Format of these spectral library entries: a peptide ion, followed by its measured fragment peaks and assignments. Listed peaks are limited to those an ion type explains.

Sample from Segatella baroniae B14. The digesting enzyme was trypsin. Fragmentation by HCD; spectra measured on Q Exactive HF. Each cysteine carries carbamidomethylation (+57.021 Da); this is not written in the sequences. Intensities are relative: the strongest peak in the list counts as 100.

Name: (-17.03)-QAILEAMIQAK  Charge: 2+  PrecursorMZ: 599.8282
84.0812	4	immonium K-NH3
86.0969	100	immonium L/I
129.1023	5	y1-H2O
147.1126	6	y1
199.1800	5	int IL-CO
203.0846	3	int AM
215.1389	9	int LE-CO
218.1496	11	y2
227.1754	4	int IL
242.1498	7	int IQ
243.1335	25	int LE
268.1656	13	a3
296.1602	18	b3
314.1700	8	int LEA
328.1974	10	y3-H2O
329.1813	13	y3-NH3
332.1273	6	int EAM
346.2080	16	y3
373.1908	5	int MIQ
381.2494	12	a4
409.2449	15	b4
444.2258	4	int AMIQ
445.2119	4	int LEAM
459.2920	18	y4
538.2863	10	b5
590.3333	22	y5
609.3254	7	b6
661.3698	67	y6
772.4023	9	y7-H2O
790.4122	46	y7
903.4958	15	y8
Reliability: very high, 99%